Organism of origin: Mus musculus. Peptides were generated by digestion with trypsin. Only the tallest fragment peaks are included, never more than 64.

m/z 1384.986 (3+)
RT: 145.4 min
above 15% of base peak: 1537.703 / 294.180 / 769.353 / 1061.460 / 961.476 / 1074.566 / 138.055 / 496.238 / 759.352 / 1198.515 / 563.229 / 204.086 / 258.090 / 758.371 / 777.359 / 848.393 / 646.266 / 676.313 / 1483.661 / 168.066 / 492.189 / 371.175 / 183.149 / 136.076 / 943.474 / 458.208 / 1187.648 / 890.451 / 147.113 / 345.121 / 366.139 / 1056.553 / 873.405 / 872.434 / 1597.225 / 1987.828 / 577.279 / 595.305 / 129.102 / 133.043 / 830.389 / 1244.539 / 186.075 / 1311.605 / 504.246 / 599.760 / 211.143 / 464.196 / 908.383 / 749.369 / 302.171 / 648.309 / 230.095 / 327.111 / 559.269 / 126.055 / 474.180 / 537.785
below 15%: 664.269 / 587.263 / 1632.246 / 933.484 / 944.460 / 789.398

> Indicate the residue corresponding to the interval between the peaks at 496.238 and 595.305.
gap=99.067; residue=valine (V); residue mass=99.068

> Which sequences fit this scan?
LPC(cam)SFATLALLGSYTIQSELGDYDPELHGMDYVSDFK
Confidence: 0.99
Other possibilities: none found

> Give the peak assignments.
y1-H2O 129.102
C(cam) immonium 133.043
Y immonium 136.076
y1 147.113
a2 183.149
b2 211.143
internal-PC(cam)-CO 230.095
internal-PC(cam) 258.090
y2 294.180
internal-PC(cam)S-H2O 327.111
internal-PC(cam)S 345.121
b3 371.175
b4 458.208
internal-PC(cam)SF 492.189
y4 496.238
internal-PC(cam)SFA 563.229
b5-H2O 587.263
y5 595.305
y10²⁺ 599.760
b6 676.313
a7 749.369
y6 758.371
b7-H2O 759.352
y13²⁺ 769.353
b7 777.359
b8-H2O 872.434
y7 873.405
b8 890.451
y15²⁺ 908.383
a9 933.484
b9-H2O 943.474
b9 961.476
b10-H2O 1056.553
y9 1061.460
b10 1074.566
b11 1187.648
y10 1198.515
y11 1311.605
y26²⁺ 1483.661
y13 1537.703
y29²⁺ 1632.246
y17 1987.828

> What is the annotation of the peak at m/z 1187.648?
The ion b11 accounts for m/z 1187.648: the first 11 residues (LPCSFATLALL), charge 1+.

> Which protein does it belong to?
Protein 4.1 (Epb41, P48193), residues 319 to 355.

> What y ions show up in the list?
y1, y2, y4, y5, y6, y7, y9, y10, y11, y13, y15, y17, y26 and y29.